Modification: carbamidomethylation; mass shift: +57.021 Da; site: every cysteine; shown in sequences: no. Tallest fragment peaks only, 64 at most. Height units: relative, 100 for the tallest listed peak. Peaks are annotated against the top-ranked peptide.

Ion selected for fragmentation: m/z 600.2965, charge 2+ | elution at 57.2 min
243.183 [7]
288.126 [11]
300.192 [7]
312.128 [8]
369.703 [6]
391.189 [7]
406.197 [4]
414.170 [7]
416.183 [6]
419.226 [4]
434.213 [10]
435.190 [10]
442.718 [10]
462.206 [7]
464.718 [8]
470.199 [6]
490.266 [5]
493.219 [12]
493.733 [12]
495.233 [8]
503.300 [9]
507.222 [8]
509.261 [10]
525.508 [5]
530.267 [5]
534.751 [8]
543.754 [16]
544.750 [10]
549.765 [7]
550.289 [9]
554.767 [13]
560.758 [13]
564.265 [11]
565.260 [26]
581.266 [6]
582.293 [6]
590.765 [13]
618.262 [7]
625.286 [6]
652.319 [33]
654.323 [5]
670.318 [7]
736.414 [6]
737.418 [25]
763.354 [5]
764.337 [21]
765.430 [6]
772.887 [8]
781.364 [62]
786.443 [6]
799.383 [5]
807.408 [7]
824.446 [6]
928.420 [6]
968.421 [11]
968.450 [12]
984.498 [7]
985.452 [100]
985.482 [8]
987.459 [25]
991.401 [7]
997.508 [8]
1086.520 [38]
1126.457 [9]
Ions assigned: -
Peptide: unidentified

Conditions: The sample derives from Flavobacterium johnsoniae. Sample details: medium: CYE medium. Digestion of the proteins employed trypsin. Instrument for these spectra: timsTOF Pro.